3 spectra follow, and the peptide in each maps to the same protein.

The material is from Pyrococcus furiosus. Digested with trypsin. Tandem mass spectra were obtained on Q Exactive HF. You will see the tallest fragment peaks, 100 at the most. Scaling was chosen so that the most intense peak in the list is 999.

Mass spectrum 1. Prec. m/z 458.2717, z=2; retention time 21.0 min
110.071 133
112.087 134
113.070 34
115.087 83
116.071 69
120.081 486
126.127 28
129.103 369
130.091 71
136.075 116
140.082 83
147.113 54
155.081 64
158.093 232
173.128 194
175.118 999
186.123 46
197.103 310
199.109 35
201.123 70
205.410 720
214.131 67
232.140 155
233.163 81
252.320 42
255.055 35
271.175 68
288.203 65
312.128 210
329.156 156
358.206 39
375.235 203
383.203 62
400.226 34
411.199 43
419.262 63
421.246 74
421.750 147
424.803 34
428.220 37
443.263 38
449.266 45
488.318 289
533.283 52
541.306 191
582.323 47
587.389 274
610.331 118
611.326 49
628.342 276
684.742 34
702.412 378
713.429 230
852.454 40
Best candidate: GRDVISIR 99%
Peak identities: 112.087 -> imm(R-NH3); 158.093 -> y1-NH3; 173.128 -> internal-IS-CO; 175.118 -> y1; 197.103 -> b2-NH3; 201.123 -> internal-IS; 214.131 -> b2; 271.175 -> y2-NH3; 288.203 -> y2; 312.128 -> b3-NH3; 329.156 -> b3; 358.206 -> y3-NH3; 375.235 -> y3; 400.226 -> a4; 411.199 -> b4-NH3; 421.246 -> y7-NH3++; 428.220 -> b4; 449.266 -> p-H2O++; 488.318 -> y4; 541.306 -> b5; 587.389 -> y5; 610.331 -> b6-H2O; 628.342 -> b6; 702.412 -> y6

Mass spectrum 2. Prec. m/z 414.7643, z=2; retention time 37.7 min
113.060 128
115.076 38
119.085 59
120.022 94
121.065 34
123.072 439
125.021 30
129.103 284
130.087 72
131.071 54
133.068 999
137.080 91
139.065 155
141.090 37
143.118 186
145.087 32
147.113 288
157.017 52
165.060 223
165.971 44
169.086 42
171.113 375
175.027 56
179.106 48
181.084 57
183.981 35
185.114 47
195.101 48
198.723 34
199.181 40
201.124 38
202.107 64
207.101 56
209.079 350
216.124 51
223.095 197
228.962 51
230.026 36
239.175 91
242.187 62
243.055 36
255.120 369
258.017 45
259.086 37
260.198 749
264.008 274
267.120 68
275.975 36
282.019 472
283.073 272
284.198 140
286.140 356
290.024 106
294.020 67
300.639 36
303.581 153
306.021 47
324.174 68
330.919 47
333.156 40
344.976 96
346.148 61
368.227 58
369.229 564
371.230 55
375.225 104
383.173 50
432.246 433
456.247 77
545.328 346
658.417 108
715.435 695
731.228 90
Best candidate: IGLLGDLK 99%
Peak identities: 129.103 -> y1-H2O; 130.087 -> y1-NH3; 143.118 -> a2; 147.113 -> y1; 171.113 -> b2; 242.187 -> y2-H2O; 260.198 -> y2; 284.198 -> b3; 286.140 -> internal-LGD; 375.225 -> y3; 432.246 -> y4; 545.328 -> y5; 658.417 -> y6; 715.435 -> y7

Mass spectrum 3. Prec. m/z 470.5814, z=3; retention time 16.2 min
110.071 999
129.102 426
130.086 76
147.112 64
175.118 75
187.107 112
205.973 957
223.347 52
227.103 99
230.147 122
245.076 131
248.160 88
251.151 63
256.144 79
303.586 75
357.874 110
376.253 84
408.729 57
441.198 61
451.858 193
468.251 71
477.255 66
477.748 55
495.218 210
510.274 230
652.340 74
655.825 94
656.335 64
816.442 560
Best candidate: VDEIHPEVDKTK 99%
Peak identities: 110.071 -> imm(H); 129.102 -> y1-H2O; 130.086 -> y1-NH3; 147.112 -> y1; 187.107 -> a2; 227.103 -> internal-PE; 230.147 -> y2-H2O; 245.076 -> internal-DE; 248.160 -> y2; 251.151 -> internal-IH; 376.253 -> y3; 408.729 -> y7++; 441.198 -> internal-PEVD; 468.251 -> y8-H2O++; 477.255 -> y8++; 495.218 -> internal-DEIH; 655.825 -> y11++; 816.442 -> y7

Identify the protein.
Aspartate carbamoyltransferase catalytic subunit (pyrB, Q8U373).

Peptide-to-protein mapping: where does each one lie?
GRDVISIR (5-12), IGLLGDLK (158-165), VDEIHPEVDKTK (271-282).

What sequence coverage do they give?
9% coverage, from 28 of 308 residues.